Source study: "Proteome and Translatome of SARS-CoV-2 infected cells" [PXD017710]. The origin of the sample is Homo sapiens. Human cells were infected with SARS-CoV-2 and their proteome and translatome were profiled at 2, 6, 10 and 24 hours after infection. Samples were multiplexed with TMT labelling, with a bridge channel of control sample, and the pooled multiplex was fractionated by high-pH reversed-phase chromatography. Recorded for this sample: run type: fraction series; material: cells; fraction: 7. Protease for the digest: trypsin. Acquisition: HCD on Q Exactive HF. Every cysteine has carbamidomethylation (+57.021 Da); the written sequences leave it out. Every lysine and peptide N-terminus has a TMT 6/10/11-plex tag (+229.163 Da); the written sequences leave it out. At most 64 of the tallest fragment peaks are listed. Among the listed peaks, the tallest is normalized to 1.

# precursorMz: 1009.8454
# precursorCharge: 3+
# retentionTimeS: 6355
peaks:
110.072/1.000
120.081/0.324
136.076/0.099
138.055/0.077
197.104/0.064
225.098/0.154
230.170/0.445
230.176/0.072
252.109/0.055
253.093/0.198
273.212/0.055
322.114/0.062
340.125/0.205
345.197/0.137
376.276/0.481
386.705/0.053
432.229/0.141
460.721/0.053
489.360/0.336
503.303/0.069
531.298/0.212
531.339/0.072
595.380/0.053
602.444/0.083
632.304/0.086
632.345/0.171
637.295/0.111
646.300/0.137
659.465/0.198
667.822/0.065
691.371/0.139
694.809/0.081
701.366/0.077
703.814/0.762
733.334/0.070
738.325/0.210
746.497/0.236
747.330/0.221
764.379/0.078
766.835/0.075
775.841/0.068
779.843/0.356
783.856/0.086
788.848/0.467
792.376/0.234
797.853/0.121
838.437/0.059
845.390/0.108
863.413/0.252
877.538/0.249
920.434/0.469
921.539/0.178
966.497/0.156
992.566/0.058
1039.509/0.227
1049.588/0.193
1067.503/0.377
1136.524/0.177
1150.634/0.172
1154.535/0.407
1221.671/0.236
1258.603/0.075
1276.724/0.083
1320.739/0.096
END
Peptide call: DSVTCAGFSHDSTLVATGDMSGLLK, 99%
PTMs: only the fixed ones; Mass error: +1.6 ppm; Bond coverage: 24 of 24; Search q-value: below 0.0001; Protein: Angio-associated migratory cell protein (AAMP, Q13685); Neutral mass: 3026.514 Da; Residues the ladder does not order: none
Assigned peaks: {"110.072": "imm H", "703.814": "b(11)²⁺", "376.276": "y(1)", "920.434": "b(7)", "788.848": "b(13)-H2O²⁺", "230.170": "intact tag", "1154.535": "b(9)", "1067.503": "b(8)", "489.360": "y(2)", "120.081": "imm F", "863.413": "b(6)", "877.538": "y(6)", "1221.671": "y(10)", "746.497": "y(5)", "792.376": "b(5)", "1039.509": "a(8)", "747.330": "b(12)²⁺", "531.298": "b(3)", "738.325": "b(12)-H2O²⁺", "340.125": "int. SHD", "253.093": "int. HD", "659.465": "y(4)", "1049.588": "y(8)", "1136.524": "b(9)-H2O", "1150.634": "y(9)", "632.345": "b(4)", "225.098": "int. SH", "432.229": "b(2)", "345.197": "b(1)", "646.300": "b(10)²⁺", "797.853": "b(13)²⁺", "637.295": "b(10)-H2O²⁺", "1320.739": "y(11)", "602.444": "y(3)", "694.809": "b(11)-H2O²⁺", "764.379": "a(5)", "503.303": "a(3)", "197.104": "int. SH-CO", "322.114": "int. SHD-H2O", "992.566": "y(7)"}